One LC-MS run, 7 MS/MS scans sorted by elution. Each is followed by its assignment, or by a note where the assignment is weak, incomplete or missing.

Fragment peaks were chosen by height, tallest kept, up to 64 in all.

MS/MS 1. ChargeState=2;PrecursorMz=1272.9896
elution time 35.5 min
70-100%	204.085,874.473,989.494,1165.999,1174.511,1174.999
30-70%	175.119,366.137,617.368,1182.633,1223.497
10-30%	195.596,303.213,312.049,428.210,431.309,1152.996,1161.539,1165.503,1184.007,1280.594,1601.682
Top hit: TGVTS(+79.97)TS(+79.97)DSEEEGDDQEGEKKR at M+1
Confidence: 20%
Also possible: TGVTS(+79.97)TSDS(+79.97)EEEGDDQEGEKKR at M+1 15%; TGVTSTS(+79.97)DS(+79.97)EEEGDDQEGEKKR at M+1 10%; TGVT(+79.97)STS(+79.97)DSEEEGDDQEGEKKR at M+1 10%
The doubt is over which residue is modified.
Marked peaks, taking the likeliest candidate:
175.12 y1
303.21 y2
431.31 y3
617.37 y5
874.47 y7
989.49 y8
1161.54 y10
428.21 b5-H3PO4
1223.50 precursor-H3PO4++

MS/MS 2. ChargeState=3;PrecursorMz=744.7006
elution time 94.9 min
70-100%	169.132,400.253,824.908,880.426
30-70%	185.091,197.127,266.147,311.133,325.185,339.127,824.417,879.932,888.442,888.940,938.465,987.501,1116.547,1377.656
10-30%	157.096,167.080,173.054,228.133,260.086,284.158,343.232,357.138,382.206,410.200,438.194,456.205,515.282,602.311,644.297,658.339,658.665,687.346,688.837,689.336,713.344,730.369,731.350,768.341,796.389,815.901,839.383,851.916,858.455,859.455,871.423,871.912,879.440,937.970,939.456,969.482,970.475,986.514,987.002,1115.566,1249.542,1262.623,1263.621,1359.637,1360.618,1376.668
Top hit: GDSPVQGTINFEQKESN(+0.98)GPVK
Confidence: 99%
Also possible: none found
Modified residues: deamidation on N17; Formula: C95H150N26O36; Protein: Superoxide dismutase [Cu-Zn] (SOD1, Q8HXQ0); Organism: Macaca mulatta; Residues whose order the peaks leave open: G1-D2, T8-I9, P19-K21
Marked peaks:
343.23 y3
400.25 y4
515.28 y5
602.31 y6
731.35 y7
859.46 y8
987.50 y9
1263.62 y11
1377.66 y12
689.34 y12++
796.39 y14++
824.91 y15++
888.94 y16++
938.47 y17++
987.00 y18++
687.35 y19+++
173.05 b2
260.09 b3
357.14 b4
456.21 b5
969.48 b10
1116.55 b11
815.90 b15++
713.34 y7-H2O
970.48 y9-NH3
1359.64 y12-H2O
1360.62 y12-NH3
879.93 y16-H2O++
880.43 y16-NH3++
339.13 b4-H2O
438.19 b5-H2O
157.10 internal-SP-CO
167.08 internal-SP-H2O
169.13 internal-PV-CO
185.09 internal-SP
197.13 internal-PV
228.13 internal-VQ
266.15 internal-SPV-H2O
284.16 internal-SPV
325.19 internal-PVQ
382.21 internal-PVQG

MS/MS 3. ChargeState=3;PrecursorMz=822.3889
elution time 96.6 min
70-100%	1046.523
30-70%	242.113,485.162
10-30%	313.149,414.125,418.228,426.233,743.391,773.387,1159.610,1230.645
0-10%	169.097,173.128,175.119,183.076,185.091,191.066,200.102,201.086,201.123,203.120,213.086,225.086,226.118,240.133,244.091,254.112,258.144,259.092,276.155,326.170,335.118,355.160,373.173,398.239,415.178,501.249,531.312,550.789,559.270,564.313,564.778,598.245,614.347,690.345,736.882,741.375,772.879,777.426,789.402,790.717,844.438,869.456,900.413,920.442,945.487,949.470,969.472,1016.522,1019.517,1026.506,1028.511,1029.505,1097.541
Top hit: MVKPTTDFVSSS(+79.97)SATTPDIPSSK at M+2
Confidence: 25%
Also possible: MVKPTTDFVSSSS(+79.97)ATTPDIPSSK at M+2 20%; MVKPTTDFVSS(+79.97)SSATTPDIPSSK at M+2 20%; MVKPTTDFVS(+79.97)SSSATTPDIPSSK at M+2 20%
The doubt is over which residue is modified.
Marked peaks, taking the likeliest candidate:
418.23 y4
531.31 y5
743.39 y7
844.44 y8
945.49 y9
1016.52 y10
773.39 b7
1019.52 b9
203.12 a2

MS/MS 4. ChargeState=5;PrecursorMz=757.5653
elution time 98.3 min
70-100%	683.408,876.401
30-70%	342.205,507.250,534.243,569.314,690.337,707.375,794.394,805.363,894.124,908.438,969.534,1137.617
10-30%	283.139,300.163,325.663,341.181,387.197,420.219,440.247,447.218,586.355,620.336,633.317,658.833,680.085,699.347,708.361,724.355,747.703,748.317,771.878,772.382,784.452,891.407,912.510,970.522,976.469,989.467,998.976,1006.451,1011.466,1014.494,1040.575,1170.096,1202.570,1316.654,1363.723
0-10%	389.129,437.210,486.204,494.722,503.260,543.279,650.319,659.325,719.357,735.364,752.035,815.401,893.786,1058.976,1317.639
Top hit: GNKSPS(+79.97)PPDGSPAATPEIRVN(+0.98)HEPEPAGGATPGATLPK at M+1
Confidence: 85%
Also possible: none found
Modified residues: phosphorylation on S6 and deamidation on N21; Formula: C159H253N46O59P; Residues whose order the peaks leave open: G1-K3, P5-S11, P12-T15, P16-N21, H22-E23, P24-E25, G29-A30, G33-K38
Marked peaks:
586.36 y6
683.41 y7
342.21 y7++
784.45 y8
912.51 y10
969.53 y11
1040.58 y12
1137.62 y13
569.31 y13++
1363.72 y15
815.40 y17++
1170.10 y23++
893.79 y27+++
300.16 b3
387.20 b4
283.14 b3-NH3
650.32 b7-H3PO4
325.66 b7-H3PO4++
1006.45 b11-H3PO4
1011.47 b20-NH3++
341.18 internal-PAAT
440.25 internal-PGATL
894.12 y27+++ isotope

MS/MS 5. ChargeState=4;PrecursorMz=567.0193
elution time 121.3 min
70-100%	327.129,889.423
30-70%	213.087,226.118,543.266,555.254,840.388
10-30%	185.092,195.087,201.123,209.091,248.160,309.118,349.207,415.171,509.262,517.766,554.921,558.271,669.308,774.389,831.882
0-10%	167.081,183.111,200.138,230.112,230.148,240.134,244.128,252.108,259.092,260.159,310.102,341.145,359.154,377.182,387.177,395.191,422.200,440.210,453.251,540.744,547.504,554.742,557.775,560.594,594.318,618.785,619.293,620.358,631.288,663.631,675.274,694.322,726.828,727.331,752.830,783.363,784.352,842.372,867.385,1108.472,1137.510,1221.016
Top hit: HGGYKPSDEHKTDLNPDNLQ
Confidence: 99%
Also possible: none found
Modified residues: none; Formula: C96H145N29O35; Protein: Creatine kinase B-type (CKB, A0A5F8ARU4); Organism: Macaca mulatta; Residues whose order the peaks leave open: H1-G2, P6-D8, E9-H10, P16-D17, L19-Q20
Marked peaks:
260.16 y2
195.09 b2
252.11 b3
415.17 b4
543.27 b5
842.37 b8
1108.47 b10
554.74 b10++
618.79 b11++
669.31 b12++
726.83 b13++
783.36 b14++
840.39 b15++
560.59 b15+++
631.29 b17+++
831.88 b15-NH3++
387.18 a4
327.13 internal-NPD
440.21 internal-DLNP
727.33 b13++ isotope

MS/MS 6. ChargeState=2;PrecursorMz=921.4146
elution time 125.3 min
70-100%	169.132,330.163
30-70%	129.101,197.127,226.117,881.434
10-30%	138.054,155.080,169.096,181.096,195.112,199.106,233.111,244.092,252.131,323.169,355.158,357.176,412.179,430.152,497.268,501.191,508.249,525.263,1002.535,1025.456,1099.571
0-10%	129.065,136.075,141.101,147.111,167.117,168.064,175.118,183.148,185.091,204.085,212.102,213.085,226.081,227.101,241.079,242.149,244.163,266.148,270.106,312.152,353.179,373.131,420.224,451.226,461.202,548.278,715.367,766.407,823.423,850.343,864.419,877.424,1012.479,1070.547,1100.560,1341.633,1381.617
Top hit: NEEGAPQEGILQDMPVD
Confidence: 99%
Also possible: none found
Modified residues: none; Formula: C76H120N20O31S; Protein: Alpha-synuclein (SNCA, P61143); Organism: Macaca mulatta; Residues whose order the peaks leave open: N1-E2, P6-I10, L11-D13, V16-D17
Marked peaks:
233.11 y2
330.16 y3
461.20 y4
1341.63 y12
244.09 b2
373.13 b3
430.15 b4
501.19 b5
1025.46 b10
1381.62 b13
312.15 y3-H2O
226.08 b2-H2O
226.12 internal-GAP
355.16 internal-PQE
357.18 internal-LQD
412.18 internal-PQEG
525.26 internal-PQEGI

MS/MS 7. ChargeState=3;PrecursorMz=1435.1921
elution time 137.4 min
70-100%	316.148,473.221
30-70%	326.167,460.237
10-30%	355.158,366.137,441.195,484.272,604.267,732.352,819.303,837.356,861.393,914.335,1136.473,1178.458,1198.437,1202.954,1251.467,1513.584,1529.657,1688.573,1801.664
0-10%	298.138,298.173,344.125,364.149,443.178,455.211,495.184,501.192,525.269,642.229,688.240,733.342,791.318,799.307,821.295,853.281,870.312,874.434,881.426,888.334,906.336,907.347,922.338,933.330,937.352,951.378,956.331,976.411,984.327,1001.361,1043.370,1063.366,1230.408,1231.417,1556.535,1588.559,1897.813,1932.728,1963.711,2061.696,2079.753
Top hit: FSEMM(+15.99)NNMGGDEDVDLPEVDGADDDSQDS(+79.97)DDEKMPDLE at M+1
Confidence: 70%
Also possible: FSEMM(+15.99)NNMGGDEDVDLPEVDGADDDS(+79.97)QDSDDEKMPDLE at M+1 20%
The doubt is over which residue is modified.
Protein: Prostaglandin E synthase 3 (PTGES3, A0A1D5QBR2); Organism: Macaca mulatta
Marked peaks, taking the likeliest candidate:
473.22 y4
604.27 y5
732.35 y6
861.39 y7
976.41 y8
1588.56 y13
2061.70 y18
1251.47 y22++
364.15 b3
495.18 b4
642.23 b5
870.31 b7
1001.36 b8
1230.41 b11
1688.57 b15
1801.66 b16
455.21 y4-H2O
1963.71 y18-H3PO4
853.28 b7-NH3
937.35 b8-CH4SO
984.33 b8-NH3
1556.54 b14-NH3
326.17 internal-DLP
344.13 internal-MPD
441.20 internal-PEVD
1231.42 b11 isotope

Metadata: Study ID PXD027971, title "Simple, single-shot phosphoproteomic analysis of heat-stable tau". The study covers Macaca mulatta and Rattus norvegicus. Heat-stable (boiled, high salt, beta-mercaptoethanol) brain lysate; DTT or TCEP reduction, iodoacetamide alkylation, trypsin digestion, C18 desalting; total or TiO2-enriched phosphopeptides; nanoAcquity C18 140 min gradient, Q Exactive Plus, top-20 DDA HCD. Sample details: material: dorsolateral prefrontal cortex; time: 19.5 years of age; age group: aged, low tau phosphorylation; extract: heat-stable fraction, TiO2 phosphopeptide enrichment. Protease used: trypsin.